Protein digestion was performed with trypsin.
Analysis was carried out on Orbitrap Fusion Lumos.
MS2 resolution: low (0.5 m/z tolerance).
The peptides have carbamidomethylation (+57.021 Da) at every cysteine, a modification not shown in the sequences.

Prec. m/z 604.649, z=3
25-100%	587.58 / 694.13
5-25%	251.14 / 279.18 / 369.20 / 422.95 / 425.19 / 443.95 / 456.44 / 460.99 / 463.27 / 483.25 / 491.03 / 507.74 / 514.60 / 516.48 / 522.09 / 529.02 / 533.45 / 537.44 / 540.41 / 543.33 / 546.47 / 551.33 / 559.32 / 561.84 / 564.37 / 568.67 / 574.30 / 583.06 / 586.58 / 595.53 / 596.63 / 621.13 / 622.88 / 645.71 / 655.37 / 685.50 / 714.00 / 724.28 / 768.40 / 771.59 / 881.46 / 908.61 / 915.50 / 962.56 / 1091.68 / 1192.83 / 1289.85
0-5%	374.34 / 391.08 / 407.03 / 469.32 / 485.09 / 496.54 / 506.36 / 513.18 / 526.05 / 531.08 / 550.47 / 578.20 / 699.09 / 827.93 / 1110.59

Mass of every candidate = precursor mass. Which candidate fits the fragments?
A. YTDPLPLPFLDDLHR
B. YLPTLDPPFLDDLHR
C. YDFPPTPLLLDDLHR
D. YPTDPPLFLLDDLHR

C fits best. Matched b and y ions stand at 6 for A, 7 for B, 13 for C and 7 for D.

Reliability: high
Identified fragments: 540.41 = y(4), 655.37 = y(5), 768.40 = y(6), 881.46 = y(7), 1091.68 = y(9), 546.47 = y(9)²⁺, 1192.83 = y(10), 1289.85 = y(11), 645.71 = y(11)²⁺, 694.13 = y(12)²⁺, 279.18 = b(2), 537.44 = y(9)-H2O²⁺, 251.14 = a(2)